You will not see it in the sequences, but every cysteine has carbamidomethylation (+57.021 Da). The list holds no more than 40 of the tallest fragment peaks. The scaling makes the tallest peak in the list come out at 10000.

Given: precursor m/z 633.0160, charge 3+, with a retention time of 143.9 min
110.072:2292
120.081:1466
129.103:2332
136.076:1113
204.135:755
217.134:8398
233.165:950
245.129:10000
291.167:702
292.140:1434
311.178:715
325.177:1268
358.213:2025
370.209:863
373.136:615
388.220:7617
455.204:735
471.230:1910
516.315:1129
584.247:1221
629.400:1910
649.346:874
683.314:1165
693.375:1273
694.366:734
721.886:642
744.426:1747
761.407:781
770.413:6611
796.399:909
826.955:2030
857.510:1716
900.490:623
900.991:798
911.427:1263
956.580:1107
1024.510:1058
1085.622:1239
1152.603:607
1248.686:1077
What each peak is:
* 204.135 = y2
* 291.167 = y3
* 388.220 = y4
* 516.315 = y5
* 629.400 = y6
* 744.426 = y7
* 857.510 = y8
* 956.580 = y9
* 1085.622 = y10
* 1248.686 = y11
* 693.375 = y12++
* 721.886 = y13++
* 770.413 = y14++
* 826.955 = y15++
* 900.490 = y16++
* 245.129 = b2
* 358.213 = b3
* 649.346 = b6
* 325.177 = b6++
* 471.230 = b8++
* 129.103 = y1-H2O
* 370.209 = y4-H2O
* 761.407 = y14-H2O++
* 217.134 = a2
* 292.140 = PGH internal
* 455.204 = PGHY internal
* 584.247 = PGHYE internal
* 683.314 = PGHYEV internal
* 110.072 = immonium H
* 120.081 = immonium F
* 136.076 = immonium Y
* 900.991 = y16++ isotope
Match: PFLPGHYEVLDLKPSGK (very likely)
PTMs: none
Calculated mass: 1896.0145 Da
Precursor mass error: +6.1 ppm
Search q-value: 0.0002
Neutral mass: 1896.026 Da
Specificity: one end was not made by the enzyme
Stretches of unproven order: G16-K17

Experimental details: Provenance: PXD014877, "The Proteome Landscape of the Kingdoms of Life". A survey of the proteomes of about 100 taxonomically diverse organisms from all kingdoms of life (bacteria, archaea, protists, fungi, plants, animals), measured with one standardized workflow using a microstructured chromatography column. Eukaryotic digests were split into 8 high-pH reversed-phase fractions, while prokaryotes were measured as single runs. The data are used to compare proteome composition across species and to train peptide property prediction. The digest was prepared with trypsin. Fragmentation: HCD; instrument: Q Exactive.